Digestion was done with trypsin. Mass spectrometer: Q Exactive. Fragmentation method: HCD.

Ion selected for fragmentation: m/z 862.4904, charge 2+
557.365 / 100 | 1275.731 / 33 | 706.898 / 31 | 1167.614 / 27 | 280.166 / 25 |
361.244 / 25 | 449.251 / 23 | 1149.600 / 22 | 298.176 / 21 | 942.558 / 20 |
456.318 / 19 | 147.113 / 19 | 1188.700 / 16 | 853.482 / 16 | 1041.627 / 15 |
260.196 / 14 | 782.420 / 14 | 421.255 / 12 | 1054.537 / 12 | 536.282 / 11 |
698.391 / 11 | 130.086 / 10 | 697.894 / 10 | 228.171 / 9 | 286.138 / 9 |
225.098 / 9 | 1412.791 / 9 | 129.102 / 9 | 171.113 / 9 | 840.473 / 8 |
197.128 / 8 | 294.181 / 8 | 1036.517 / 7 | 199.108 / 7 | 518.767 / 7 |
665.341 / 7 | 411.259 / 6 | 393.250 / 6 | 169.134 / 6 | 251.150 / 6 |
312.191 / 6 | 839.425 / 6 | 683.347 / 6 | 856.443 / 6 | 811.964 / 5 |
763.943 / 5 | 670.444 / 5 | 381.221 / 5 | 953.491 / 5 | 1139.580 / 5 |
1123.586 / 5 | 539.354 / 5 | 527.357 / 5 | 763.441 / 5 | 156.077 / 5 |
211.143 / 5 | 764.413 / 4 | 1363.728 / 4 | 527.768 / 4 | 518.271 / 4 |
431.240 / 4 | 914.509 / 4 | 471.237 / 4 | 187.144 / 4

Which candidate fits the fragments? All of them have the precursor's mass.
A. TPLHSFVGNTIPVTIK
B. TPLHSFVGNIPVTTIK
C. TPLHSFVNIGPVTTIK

Candidate A, TPLHSFVGNTIPVTIK. Tally of matched b and y ions: 24 for A, 20 for B and 18 for C.

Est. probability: 0.99
Peak labels: y1-H2O (129.102), y1-NH3 (130.086), y1 (147.113), internal-PV-CO (169.134), a2 (171.113), internal-PV (197.128), b2 (199.108), internal-PL (211.143), internal-HS (225.098), internal-LH (251.150), y2 (260.196), internal-PVT-H2O (280.166), b3-H2O (294.181), internal-PVT (298.176), b3 (312.191), y3 (361.244), internal-TIPV (411.259), a4 (421.255), b4-H2O (431.240), b4 (449.251), internal-HSFV (471.237), b5-H2O (518.271), b10-H2O(2+) (518.767), b10(2+) (527.768), b5 (536.282), y5-H2O (539.354), y5 (557.365), b6-H2O (665.341), y6 (670.444), b6 (683.347), y13-H2O(2+) (697.894), y13-NH3(2+) (698.391), y13(2+) (706.898), y14(2+) (763.441), y14(2+)+i (763.943), b7-H2O (764.413), b7 (782.420), y15(2+) (811.964), p-H2O(2+) (853.482), y9 (942.558), b9 (953.491), b10-H2O (1036.517), y10 (1041.627), b10 (1054.537), b11-H2O (1149.600), b11 (1167.614), y11 (1188.700), y12 (1275.731), b13 (1363.728), y13 (1412.791)